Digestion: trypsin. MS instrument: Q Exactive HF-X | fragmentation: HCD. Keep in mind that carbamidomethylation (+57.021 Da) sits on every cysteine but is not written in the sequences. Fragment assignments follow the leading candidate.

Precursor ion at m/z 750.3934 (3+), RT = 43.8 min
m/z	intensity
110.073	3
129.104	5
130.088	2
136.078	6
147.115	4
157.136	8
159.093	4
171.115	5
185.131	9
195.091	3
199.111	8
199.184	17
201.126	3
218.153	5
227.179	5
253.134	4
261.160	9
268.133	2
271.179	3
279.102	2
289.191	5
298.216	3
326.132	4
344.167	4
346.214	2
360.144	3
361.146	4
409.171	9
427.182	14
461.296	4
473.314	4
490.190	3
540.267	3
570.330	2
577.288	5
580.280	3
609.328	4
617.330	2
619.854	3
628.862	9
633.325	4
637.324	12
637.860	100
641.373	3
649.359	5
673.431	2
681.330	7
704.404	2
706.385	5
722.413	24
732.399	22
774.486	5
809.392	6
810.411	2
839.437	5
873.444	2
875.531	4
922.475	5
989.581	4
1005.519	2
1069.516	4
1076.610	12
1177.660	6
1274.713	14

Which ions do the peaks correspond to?
129.10: y1-H2O
130.09: y1-NH3
147.12: y1
157.14: a2
185.13: b2
201.13: y2-NH3
218.15: y2
271.18: y3-H2O
289.19: y3
298.22: b3
346.21: y4
580.28: y6
617.33: y7-CH4SO
633.33: y12 2+
641.37: b7
681.33: y7
809.39: y8
922.48: y9
1005.52: y10-CH4SO
1069.52: y10

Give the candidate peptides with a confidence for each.
1) AILSGAQAANSPVM(+15.99)IQTSM(+15.99)GAAK [confident]
Likely co-fragmented peptide: LIPTSNTTTVAIAAK, 2+, precursor 750.95. Ions: b2 227.18, y5 473.31, y7 673.43, y8 774.49, y9 875.53, y10 989.58, y11 1076.61, y12 1177.66, y13 1274.71